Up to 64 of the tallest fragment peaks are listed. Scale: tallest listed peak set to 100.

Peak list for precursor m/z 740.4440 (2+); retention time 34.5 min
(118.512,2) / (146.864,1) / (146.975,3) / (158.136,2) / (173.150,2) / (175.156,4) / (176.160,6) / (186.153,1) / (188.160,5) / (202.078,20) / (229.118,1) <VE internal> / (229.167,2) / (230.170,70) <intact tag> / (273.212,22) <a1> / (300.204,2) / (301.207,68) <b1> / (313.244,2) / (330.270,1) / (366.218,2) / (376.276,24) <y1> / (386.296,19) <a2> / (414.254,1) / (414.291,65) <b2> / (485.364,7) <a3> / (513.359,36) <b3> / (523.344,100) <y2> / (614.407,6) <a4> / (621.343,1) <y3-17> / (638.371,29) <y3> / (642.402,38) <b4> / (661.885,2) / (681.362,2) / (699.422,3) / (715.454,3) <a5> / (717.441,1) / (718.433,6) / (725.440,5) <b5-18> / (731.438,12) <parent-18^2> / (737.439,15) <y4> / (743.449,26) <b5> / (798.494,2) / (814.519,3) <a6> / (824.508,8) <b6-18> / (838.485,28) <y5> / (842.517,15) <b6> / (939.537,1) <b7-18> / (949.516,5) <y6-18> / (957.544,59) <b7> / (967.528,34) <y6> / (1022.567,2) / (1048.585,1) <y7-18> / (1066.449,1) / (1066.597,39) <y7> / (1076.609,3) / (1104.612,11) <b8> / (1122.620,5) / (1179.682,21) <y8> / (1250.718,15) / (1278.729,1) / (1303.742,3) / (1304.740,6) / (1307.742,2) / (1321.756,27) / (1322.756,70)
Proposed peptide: [+229.1629]-AIVETVDFK[+229.1629]
Probability: 99%
Alternative assignments: none
PTMs: a TMT 6/10/11-plex tag on the N-terminus and a TMT 6/10/11-plex tag on K9 | Molecular formula: C63[13C]8H116N12[15N]2O19 | Precursor mass error: -1.1 ppm | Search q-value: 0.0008

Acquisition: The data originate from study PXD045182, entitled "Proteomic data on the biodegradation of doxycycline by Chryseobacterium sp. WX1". Organism(s): Chryseobacterium sp. P567. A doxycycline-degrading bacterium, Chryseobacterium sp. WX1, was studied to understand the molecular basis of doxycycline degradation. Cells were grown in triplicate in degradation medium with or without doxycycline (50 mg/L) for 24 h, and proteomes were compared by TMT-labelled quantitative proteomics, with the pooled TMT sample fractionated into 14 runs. Sample conditions: strain: WX1; material: cells; time: 24 h; medium: doxycycline degradation medium. The proteins had been digested by trypsin. Data were collected with HCD fragmentation on Orbitrap Exploris 480.